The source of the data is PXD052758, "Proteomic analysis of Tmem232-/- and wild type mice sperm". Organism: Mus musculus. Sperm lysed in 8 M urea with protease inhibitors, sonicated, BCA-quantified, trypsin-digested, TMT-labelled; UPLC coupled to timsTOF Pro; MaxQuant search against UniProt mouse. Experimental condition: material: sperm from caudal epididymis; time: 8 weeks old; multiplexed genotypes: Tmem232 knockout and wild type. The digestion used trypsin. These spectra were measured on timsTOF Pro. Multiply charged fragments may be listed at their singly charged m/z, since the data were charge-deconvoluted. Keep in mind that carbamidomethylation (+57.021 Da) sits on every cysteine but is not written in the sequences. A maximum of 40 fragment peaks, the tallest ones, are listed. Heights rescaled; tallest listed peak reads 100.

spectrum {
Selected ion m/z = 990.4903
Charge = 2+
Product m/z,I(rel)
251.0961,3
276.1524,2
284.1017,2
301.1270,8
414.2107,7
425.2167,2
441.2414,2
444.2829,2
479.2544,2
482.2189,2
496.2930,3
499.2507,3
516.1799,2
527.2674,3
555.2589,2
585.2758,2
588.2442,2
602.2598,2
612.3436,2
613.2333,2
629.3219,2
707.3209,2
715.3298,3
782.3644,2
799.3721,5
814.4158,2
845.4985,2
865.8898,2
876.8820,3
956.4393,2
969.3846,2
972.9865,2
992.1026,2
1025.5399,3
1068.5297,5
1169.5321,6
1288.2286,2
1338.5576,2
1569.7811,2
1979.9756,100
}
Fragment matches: y2 (276.1524), y7 (707.3209), y10 (1068.5297), b2 (301.1270), b3 (414.2107), b5 (585.2758), b7 (799.3721), b9 (1025.5399), parent (1979.9756)
Best hit: YHLGNDVILFTTDGASEK, 0.90
PTMs: none
Molecular formula: C88H134N22O30
Intensity explained: 67%
Bond coverage: 8 of 17
Order not fixed by the main ion series: Y1-H2, G4-N5, D6-V7, F10-T11, T12-S16, E17-K18